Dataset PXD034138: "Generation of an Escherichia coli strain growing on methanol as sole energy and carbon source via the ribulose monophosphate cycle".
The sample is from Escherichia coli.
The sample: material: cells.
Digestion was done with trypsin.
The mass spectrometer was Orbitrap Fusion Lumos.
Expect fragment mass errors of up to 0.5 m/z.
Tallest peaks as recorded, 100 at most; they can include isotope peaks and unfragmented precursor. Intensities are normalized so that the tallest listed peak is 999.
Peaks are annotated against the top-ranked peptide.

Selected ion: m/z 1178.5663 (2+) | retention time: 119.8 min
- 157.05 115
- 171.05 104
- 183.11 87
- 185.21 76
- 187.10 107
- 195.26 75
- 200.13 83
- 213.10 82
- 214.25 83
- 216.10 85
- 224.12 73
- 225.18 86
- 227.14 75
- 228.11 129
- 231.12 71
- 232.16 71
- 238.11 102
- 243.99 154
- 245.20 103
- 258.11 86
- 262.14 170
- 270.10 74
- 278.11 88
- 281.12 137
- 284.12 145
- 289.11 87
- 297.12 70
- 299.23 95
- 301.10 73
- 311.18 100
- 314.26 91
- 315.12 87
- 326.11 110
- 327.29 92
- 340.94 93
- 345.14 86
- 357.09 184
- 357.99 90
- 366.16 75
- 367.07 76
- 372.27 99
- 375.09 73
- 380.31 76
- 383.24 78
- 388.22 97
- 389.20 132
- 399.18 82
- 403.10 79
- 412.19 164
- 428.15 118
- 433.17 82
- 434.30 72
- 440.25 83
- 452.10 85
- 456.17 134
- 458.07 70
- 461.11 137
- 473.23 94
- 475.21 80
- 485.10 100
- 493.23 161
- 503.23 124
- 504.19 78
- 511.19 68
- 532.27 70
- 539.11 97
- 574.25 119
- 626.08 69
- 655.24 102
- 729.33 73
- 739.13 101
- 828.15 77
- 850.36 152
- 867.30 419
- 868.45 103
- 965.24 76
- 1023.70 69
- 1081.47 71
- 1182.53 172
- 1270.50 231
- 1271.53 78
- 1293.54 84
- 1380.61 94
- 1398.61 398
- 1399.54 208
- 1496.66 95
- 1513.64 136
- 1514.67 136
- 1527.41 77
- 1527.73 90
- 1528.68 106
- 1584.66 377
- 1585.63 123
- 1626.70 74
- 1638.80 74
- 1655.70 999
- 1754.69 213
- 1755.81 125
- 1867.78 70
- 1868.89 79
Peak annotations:
y2: 278.11
y4: 493.23
y7: 867.30
y9: 1081.47
y10: 1182.53
y12: 1398.61
y13: 1513.64
y14: 1584.66
y15: 1655.70
y16: 1754.69
y17: 1867.78
b2: 157.05
b3: 228.11
y3-NH3: 389.20
y4-H2O: 475.21
y7-NH3: 850.36
y11-H2O: 1293.54
y12-H2O: 1380.61
y15-NH3: 1638.80
a3: 200.13
a5: 461.11
a6: 574.25
b4 or y3-H2O: 388.22
y7 iso1: 868.45
y12 iso1: 1399.54
y13 iso1: 1514.67
y14 iso1: 1585.63
y16 iso1: 1755.81
y17 iso1: 1868.89
Candidate: VGAC[+57.0215]TLVAADSETVDRAFSQMK (prob. 99%)
Formula: C98H162N28O35S2; Monoisotopic mass: 2355.1199 Da; Precursor mass error: -0.8 ppm; Matched intensity: 44%; Bond coverage: 13 of 21; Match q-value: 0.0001; Source protein: Aspartate aminotransferase (aspC, P00509); Protein's organism: Escherichia coli; Residues the ladder does not order: V1-G2, C4-T5, S11-E12, V14-D15, R16-F18, S19-Q20, M21-K22